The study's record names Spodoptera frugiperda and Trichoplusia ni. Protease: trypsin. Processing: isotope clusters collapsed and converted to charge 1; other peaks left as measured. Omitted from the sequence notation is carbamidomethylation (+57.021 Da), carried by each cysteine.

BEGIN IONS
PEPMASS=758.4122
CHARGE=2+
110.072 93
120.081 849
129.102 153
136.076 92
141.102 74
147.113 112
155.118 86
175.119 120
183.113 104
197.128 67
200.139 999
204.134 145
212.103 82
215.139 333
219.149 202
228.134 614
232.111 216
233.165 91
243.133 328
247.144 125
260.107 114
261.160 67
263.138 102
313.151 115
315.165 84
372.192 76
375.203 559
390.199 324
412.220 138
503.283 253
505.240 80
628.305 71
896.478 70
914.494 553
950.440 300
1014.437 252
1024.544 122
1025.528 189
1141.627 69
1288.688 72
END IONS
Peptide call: NIFVQPNTVIGEGK
Assignment confidence: 99%
Formula: C68H110N18O21; Monoisotopic mass: 1514.8093 Da; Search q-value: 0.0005; Precursor neutral mass: 1514.810 Da; Residues whose order the peaks leave open: N1-I2, V4-Q5, P6-V9, G11-E12
Interpreted peaks: {"120.081": "F immonium", "129.102": "y1-H2O", "147.113": "y1", "200.139": "a2", "204.134": "y2", "212.103": "int PN", "219.149": "int FV-CO", "228.134": "b2", "233.165": "int IF-CO", "247.144": "int FV", "261.160": "int IF", "313.151": "int PNT", "315.165": "y3-H2O", "375.203": "b3", "390.199": "y4", "412.220": "int PNTV", "503.283": "y5", "914.494": "y9", "1024.544": "y10-H2O", "1025.528": "y10-NH3", "1141.627": "y11", "1288.688": "y12"}